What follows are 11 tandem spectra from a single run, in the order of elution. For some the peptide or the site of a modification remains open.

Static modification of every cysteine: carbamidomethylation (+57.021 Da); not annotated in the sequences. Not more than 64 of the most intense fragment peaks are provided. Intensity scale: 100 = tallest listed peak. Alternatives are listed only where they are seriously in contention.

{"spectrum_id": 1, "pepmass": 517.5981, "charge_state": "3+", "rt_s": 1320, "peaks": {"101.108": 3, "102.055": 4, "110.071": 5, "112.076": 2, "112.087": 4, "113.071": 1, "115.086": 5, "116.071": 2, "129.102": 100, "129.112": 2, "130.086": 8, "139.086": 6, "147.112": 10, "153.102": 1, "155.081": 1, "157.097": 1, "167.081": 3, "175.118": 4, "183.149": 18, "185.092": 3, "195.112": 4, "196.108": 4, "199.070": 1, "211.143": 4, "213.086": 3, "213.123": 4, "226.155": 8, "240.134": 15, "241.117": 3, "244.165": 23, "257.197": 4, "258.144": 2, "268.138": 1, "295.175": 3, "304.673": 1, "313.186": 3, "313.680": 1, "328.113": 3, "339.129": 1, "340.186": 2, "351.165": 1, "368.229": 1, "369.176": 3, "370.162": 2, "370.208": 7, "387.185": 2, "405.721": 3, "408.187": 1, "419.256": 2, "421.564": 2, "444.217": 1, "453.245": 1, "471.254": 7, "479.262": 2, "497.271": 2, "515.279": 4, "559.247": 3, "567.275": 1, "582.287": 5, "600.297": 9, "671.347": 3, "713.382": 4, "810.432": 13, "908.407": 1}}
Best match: KEEKKPIETGS(+79.97)PK
ID confidence: 0.95
Alternative assignments: none in contention
Share of listed intensity explained: 68%
Protein match: Serine/arginine-rich splicing factor 11 (SRSF11, Q05519)
Order taken from the database: K1-E2, P6-S11
Fragment matches: 129.102 y1-H2O; 244.165 y2; 240.134 b2-H2O; 810.432 y8-H3PO4; 147.112 y1; 600.297 y6-H3PO4; 130.086 y1-NH3; 226.155 y2-H2O; 471.254 y5-H3PO4; 370.208 y4-H3PO4; 713.382 y7-H3PO4; 102.055 imm E; 515.279 b4; 185.092 b3-H2O 2+; 101.108 a1; 369.176 b3-H2O; 313.186 y3-H3PO4; 405.721 y8-H3PO4 2+; 241.117 b2-NH3; 370.162 b3-NH3; 497.271 b4-H2O; 340.186 int. PIE; 258.144 b2; 387.185 b3; 157.097 y3-H3PO4 2+; 313.680 b5-NH3 2+; 908.407 y8

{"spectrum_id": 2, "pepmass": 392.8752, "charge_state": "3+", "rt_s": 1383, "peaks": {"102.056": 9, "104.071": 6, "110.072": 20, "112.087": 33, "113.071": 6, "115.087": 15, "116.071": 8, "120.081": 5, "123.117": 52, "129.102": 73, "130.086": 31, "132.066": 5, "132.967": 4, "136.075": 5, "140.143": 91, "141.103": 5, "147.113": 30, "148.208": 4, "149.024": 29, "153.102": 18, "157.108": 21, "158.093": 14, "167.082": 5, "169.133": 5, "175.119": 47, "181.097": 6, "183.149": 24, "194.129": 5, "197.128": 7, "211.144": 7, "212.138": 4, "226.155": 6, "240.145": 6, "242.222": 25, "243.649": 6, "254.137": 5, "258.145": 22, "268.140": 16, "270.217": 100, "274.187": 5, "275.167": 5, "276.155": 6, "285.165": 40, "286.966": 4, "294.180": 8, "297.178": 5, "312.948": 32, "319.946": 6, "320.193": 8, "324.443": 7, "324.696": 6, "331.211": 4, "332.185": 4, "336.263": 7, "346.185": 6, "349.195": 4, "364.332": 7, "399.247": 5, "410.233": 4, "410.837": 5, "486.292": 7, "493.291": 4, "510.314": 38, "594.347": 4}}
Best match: RQPKT(+79.97)PLEK
ID confidence: 0.99
Alternative assignments: none in contention
Share of listed intensity explained: 32%
Protein match: Proliferation marker protein Ki-67 (MKI67, P46013)
Order taken from the database: R1-Q2, P3-K4, P6-L7
Fragment matches: 129.102 y1-H2O; 285.165 b2; 510.314 b4; 112.087 imm R-NH3; 130.086 y1-NH3; 147.113 y1; 258.145 y2-H2O; 268.140 b2-NH3; 102.056 imm E; 486.292 y4; 276.155 y2; 243.649 y4 2+; 297.178 b5-H3PO4 2+; 493.291 b4-NH3

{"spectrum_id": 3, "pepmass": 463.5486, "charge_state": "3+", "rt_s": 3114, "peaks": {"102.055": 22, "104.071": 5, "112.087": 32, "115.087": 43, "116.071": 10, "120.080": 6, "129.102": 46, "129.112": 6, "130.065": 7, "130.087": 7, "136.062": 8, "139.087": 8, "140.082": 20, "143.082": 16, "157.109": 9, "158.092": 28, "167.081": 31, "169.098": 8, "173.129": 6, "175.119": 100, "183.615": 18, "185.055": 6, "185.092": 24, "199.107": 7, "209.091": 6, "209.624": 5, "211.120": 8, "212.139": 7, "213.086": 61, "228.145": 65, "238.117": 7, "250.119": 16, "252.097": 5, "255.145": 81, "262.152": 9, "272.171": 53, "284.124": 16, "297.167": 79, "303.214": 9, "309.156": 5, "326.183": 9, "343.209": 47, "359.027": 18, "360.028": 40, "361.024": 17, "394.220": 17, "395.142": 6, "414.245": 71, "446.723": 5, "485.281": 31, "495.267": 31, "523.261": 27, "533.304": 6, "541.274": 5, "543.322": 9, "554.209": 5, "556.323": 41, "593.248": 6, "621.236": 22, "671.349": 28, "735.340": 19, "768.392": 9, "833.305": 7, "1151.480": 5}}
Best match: RAS(+79.97)PEPDAAAAPR
ID confidence: 0.99
Alternative assignments: none in contention
Share of listed intensity explained: 71%
Protein match: SH2B adapter protein 2 (SH2B2, O14492)
Order taken from the database: R1-A2, P4-E5
Fragment matches: 175.119 y1; 255.145 y2-NH3; 297.167 b3-H3PO4; 414.245 y4; 228.145 b2; 213.086 int. PD; 272.171 y2; 343.209 y3; 115.087 int. AA-CO; 556.323 y6; 112.087 imm R-NH3; 485.281 y5; 158.092 y1-NH3; 671.349 y7; 523.261 b5-H3PO4; 185.092 int. PD-CO; 621.236 b5; 102.055 imm E; 735.340 b7-H3PO4; 394.220 b4-H3PO4; 143.082 int. AA; 284.124 int. PDA; 768.392 y8; 326.183 y3-NH3; 157.109 y1-H2O; 211.120 b2-NH3; 169.098 int. AP; 833.305 b7; 129.112 a1; 395.142 b3

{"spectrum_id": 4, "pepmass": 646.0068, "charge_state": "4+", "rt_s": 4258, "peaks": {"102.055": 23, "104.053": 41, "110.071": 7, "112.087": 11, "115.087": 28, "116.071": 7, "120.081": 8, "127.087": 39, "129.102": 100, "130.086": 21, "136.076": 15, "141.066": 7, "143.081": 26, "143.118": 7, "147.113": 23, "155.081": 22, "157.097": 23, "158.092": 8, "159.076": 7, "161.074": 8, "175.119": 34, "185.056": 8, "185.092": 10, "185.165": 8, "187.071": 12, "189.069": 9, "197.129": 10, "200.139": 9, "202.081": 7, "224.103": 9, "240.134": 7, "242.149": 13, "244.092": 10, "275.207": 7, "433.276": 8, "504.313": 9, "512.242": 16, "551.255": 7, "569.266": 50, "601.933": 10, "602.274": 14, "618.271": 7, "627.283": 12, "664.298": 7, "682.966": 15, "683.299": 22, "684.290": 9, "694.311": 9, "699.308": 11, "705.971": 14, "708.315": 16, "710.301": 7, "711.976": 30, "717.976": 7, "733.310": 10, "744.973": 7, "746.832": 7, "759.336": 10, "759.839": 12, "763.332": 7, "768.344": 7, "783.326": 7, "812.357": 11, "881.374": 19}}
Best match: MGPS(+79.97)GGEGM(+15.99)EPERRDSQDGSSYR
ID confidence: 0.50
Alternative assignments: MGPSGGEGM(+15.99)EPERRDS(+79.97)QDGSSYR (0.35)
Protein match: LIM and SH3 domain protein 1 (LASP1, Q14847)
Fragment matches for the leading candidate: 569.266 y5; 104.053 imm M; 175.119 y1; 102.055 imm E; 881.374 y8-H2O; 512.242 y4; 136.076 imm Y; 812.357 y7; 112.087 imm R-NH3; 244.092 int. GGE; 189.069 b2; 684.290 y6; 158.092 y1-NH3; 161.074 a2; 551.255 y5-H2O; 710.301 y19 3+; 768.344 y13-NH3 2+

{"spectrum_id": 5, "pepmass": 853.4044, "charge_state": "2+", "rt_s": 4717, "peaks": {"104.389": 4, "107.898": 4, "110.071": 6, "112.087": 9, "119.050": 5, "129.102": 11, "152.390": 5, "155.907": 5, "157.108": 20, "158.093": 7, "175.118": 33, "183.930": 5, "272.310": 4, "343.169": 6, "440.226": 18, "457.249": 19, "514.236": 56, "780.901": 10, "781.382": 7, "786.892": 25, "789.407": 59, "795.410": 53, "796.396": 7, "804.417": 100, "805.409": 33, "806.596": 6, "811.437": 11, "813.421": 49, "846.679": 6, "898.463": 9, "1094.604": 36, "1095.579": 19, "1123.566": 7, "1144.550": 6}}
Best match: RNSSS(+79.97)PVSPASVPGQR
ID confidence: 0.85
Alternative assignments: none in contention
Share of listed intensity explained: 49%
Protein match: Probable E3 ubiquitin-protein ligase IRF2BPL (IRF2BPL, Q9H1B7)
Order taken from the database: R1-S5, P6-V7, P9-V12, P13-Q15
Fragment matches: 804.417 prec-H3PO4 2+; 514.236 b5-H3PO4; 1094.604 y11; 175.118 y1; 157.108 y1-H2O; 457.249 y4; 440.226 y4-NH3; 811.437 y8; 898.463 y9; 112.087 imm R-NH3; 158.093 y1-NH3; 343.169 y3-NH3

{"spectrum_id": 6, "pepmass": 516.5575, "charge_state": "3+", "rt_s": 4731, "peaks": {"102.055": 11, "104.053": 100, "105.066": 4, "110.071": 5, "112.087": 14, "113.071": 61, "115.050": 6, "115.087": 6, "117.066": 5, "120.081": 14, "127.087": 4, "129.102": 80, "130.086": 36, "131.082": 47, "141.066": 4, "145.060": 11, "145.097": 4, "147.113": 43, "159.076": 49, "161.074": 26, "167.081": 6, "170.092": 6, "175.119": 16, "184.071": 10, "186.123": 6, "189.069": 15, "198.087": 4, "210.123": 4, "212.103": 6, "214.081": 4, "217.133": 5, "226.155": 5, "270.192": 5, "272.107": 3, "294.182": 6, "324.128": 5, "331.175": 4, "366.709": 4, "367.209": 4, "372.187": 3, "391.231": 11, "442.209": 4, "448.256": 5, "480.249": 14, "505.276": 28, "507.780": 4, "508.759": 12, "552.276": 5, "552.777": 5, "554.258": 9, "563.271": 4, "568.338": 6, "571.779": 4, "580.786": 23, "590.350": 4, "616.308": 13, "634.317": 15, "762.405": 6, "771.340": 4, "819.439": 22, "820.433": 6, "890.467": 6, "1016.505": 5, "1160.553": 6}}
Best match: TGMGSGS(+79.97)AGKEGGPFK
ID confidence: 0.99
Alternative assignments: none in contention
Share of listed intensity explained: 74%
Protein match: C2 domain-containing protein 5 (C2CD5, Q86YS7)
Order taken from the database: T1-G2, M3-S7
Fragment matches: 104.053 imm M; 129.102 y1-H2O; 159.076 b2; 131.082 a2; 147.113 y1; 130.086 y1-NH3; 505.276 y5; 161.074 int. GM-CO; 580.786 y13-H3PO4 2+; 819.439 y8; 189.069 int. GM; 634.317 y6; 120.081 imm F; 480.249 y10-H3PO4 2+; 616.308 y6-H2O; 508.759 y11-H3PO4 2+; 391.231 y3; 102.055 imm E; 145.060 int. GS; 186.123 int. GK; 1160.553 y13-H3PO4; 890.467 y9; 294.182 y2; 115.050 int. GG; 762.405 y7; 212.103 int. GGP; 552.777 y12-H3PO4 2+ isotope; 552.276 y12-H3PO4 2+; 117.066 int. GS-CO; 1016.505 y11-H3PO4; 448.256 y4; 141.066 b2-H2O; 372.187 int. GKEG; 272.107 b3-H2O

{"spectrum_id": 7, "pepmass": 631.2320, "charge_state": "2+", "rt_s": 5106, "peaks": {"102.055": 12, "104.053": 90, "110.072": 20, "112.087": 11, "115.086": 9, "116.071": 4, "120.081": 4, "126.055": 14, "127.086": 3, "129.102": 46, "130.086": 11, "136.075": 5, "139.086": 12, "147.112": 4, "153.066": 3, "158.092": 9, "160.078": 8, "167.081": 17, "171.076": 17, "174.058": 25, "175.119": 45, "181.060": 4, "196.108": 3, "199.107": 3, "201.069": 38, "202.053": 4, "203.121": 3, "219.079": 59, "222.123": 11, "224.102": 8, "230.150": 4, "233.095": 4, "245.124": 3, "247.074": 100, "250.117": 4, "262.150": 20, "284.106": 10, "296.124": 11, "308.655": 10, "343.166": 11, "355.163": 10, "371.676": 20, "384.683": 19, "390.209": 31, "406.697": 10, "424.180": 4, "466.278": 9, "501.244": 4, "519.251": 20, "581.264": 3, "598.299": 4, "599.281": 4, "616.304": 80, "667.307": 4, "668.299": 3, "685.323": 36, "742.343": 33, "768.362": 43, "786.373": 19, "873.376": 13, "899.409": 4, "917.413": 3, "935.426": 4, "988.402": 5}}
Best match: MDMTS(+79.97)PEQSR
ID confidence: 0.99
Alternative assignments: none in contention
Share of listed intensity explained: 55%
Protein match: Chromosome alignment-maintaining phosphoprotein 1 (CHAMP1, Q96JM3)
Order taken from the database: M1-D2, M3-S5
Fragment matches: 247.074 b2; 104.053 imm M; 616.304 y5; 219.079 a2; 175.119 y1; 685.323 y6-H3PO4; 390.209 y3; 262.150 y2; 519.251 y4; 786.373 y7-H3PO4; 102.055 imm E; 112.087 imm R-NH3; 343.166 y6-H3PO4 2+; 308.655 y5 2+; 355.163 int. PEQ; 158.092 y1-NH3; 598.299 y5-H2O; 599.281 y5-NH3; 501.244 y4-H2O; 233.095 int. MT; 245.124 y2-NH3; 917.413 y8-H3PO4

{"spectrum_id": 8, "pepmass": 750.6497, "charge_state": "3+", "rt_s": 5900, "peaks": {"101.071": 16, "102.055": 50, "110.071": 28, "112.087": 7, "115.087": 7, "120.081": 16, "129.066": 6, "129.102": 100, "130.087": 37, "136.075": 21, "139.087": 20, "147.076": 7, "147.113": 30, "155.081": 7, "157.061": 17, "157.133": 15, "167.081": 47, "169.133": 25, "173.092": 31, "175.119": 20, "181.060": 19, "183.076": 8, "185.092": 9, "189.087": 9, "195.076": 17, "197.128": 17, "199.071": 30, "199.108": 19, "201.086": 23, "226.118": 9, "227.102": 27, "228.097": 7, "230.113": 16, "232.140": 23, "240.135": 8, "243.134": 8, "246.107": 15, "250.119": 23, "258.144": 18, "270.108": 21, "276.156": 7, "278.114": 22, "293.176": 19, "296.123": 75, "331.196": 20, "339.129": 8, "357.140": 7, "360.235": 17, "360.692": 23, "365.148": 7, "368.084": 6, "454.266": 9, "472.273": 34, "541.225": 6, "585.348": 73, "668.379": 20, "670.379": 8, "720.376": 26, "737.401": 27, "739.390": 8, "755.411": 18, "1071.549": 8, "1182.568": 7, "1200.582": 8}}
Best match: AES(+79.97)PESSAIESTQST(+79.97)PQKGR
ID confidence: 0.80
Alternative assignments: AES(+79.97)PESSAIESTQS(+79.97)TPQKGR (0.10)
Protein match: Sister chromatid cohesion protein PDS5 homolog B (PDS5B, Q9NTI5)
Fragment matches for the leading candidate: 585.348 y5; 102.055 imm E; 173.092 a2; 201.086 b2; 232.140 y2; 270.108 b3-H3PO4; 668.379 y6-H3PO4; 175.119 y1; 293.176 y5 2+; 755.411 y7-H3PO4; 360.235 y3; 101.071 imm Q; 246.107 int. SSA; 183.076 b2-H2O; 1071.549 y10-H3PO4; 228.097 int. SSA-H2O; 112.087 imm R-NH3; 368.084 b3

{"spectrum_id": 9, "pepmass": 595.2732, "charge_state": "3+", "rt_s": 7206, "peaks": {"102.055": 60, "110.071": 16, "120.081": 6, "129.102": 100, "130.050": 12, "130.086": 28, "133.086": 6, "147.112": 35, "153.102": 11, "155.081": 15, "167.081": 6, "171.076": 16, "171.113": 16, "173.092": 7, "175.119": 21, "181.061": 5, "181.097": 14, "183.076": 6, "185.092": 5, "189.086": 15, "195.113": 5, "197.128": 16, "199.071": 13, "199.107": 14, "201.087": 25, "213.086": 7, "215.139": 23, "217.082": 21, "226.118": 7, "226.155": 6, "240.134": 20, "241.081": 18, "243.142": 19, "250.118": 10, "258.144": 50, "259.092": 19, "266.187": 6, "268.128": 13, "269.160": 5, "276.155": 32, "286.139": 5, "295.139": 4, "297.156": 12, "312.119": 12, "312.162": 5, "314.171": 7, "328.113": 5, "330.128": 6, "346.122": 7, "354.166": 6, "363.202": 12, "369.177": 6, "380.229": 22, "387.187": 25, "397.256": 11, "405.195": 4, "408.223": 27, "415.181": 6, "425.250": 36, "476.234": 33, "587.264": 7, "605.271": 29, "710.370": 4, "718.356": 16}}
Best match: KNS(+79.97)IPTSEEIEAEEK
ID confidence: 0.80
Alternative assignments: KNSIPTS(+79.97)EEIEAEEK (0.10); KNSIPT(+79.97)SEEIEAEEK (0.05)
Protein match: Homeobox protein BarH-like 2 (BARX2, Q9UMQ3)
Fragment matches for the leading candidate: 129.102 y1-H2O; 102.055 imm E; 258.144 y2-H2O; 425.250 b4-H3PO4; 147.112 y1; 476.234 y4; 276.155 y2; 605.271 y5; 130.086 y1-NH3; 387.187 y3-H2O; 243.142 b2; 718.356 y6; 268.128 int. PTS-H2O; 312.119 int. EAE-H2O; 226.118 b2-NH3; 346.122 int. SEE; 587.264 y5-H2O; 314.171 int. IEA; 330.128 int. EAE; 415.181 int. PTSE; 328.113 int. SEE-H2O; 286.139 int. PTS; 312.162 b3-H3PO4; 710.370 b7-H3PO4; 405.195 y3

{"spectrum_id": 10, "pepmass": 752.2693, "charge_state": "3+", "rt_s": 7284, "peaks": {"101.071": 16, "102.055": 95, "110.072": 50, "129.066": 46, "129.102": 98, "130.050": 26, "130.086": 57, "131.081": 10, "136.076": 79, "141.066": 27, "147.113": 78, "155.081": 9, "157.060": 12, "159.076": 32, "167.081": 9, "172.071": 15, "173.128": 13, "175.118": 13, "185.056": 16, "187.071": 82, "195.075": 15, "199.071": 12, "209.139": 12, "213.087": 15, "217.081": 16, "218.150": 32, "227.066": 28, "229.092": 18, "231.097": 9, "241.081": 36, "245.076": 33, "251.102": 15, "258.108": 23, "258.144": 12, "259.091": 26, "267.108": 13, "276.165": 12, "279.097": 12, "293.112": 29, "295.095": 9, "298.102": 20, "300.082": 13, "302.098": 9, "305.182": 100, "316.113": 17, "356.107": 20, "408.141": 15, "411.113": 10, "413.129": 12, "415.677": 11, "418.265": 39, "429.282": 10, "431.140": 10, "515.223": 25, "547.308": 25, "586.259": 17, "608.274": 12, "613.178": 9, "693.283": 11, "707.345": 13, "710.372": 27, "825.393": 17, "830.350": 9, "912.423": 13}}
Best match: AGEEDEGEEDS(+79.97)DSDYEISAK
ID confidence: 0.95
Alternative assignments: AGEEDEGEEDSDS(+79.97)DYEISAK (0.05)
Share of listed intensity explained: 50%
Protein match: NBAS subunit of NRZ tethering complex (NBAS, A2RRP1)
Order taken from the database: A1-G2, E4-D12
Fragment matches for the leading candidate: 305.182 y3; 129.102 y1-H2O; 102.055 imm E; 136.076 imm Y; 147.113 y1; 130.086 y1-NH3; 129.066 b2; 418.265 y4; 218.150 y2; 710.372 y6; 547.308 y5; 258.108 b3; 298.102 int. GEE-H2O; 316.113 int. GEE; 825.393 y7; 101.071 a2; 408.141 int. DYE; 912.423 y8; 431.140 int. GEED; 302.098 int. DEG

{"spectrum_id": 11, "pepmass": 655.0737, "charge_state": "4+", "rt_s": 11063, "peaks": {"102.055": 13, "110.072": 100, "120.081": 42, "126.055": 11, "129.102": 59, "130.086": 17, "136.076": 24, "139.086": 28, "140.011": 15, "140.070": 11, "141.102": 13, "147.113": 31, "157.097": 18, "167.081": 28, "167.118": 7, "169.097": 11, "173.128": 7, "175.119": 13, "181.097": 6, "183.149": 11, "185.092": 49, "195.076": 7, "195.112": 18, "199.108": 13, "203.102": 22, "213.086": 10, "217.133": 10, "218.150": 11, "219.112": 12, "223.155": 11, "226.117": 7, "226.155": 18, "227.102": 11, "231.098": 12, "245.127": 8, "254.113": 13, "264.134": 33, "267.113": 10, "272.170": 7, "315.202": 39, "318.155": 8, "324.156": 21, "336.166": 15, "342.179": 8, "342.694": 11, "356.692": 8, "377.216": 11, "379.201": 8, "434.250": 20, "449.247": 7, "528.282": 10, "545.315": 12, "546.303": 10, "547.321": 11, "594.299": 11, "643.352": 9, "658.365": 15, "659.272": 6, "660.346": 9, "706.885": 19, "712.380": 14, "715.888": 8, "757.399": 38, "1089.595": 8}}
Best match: SPSPPLPT(+79.97)HIPPEPPRT(+79.97)PPFPAK
ID confidence: 0.45
Alternative assignments: SPS(+79.97)PPLPTHIPPEPPRT(+79.97)PPFPAK (0.30); S(+79.97)PSPPLPTHIPPEPPRT(+79.97)PPFPAK (0.10)
Protein match: Phosphatase and actin regulator 4 (PHACTR4, Q8IZ21)
Fragment matches for the leading candidate: 110.072 imm H; 129.102 y1-H2O; 185.092 b2; 120.081 imm F; 315.202 y3; 147.113 y1; 167.081 b2-H2O; 324.156 int. PPE; 706.885 y13-H3PO4 2+; 157.097 a2; 130.086 y1-NH3; 254.113 b3-H2O; 102.055 imm E; 545.315 y10-H3PO4 2+; 594.299 y10 2+; 218.150 y2; 342.179 int. PPF

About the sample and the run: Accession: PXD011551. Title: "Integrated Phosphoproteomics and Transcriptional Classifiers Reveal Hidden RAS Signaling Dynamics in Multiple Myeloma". Taxonomy: Homo sapiens. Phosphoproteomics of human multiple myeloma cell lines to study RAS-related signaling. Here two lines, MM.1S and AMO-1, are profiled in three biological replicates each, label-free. Digested with trypsin. Fragmentation was carried out by HCD, with Q Exactive Plus as the instrument.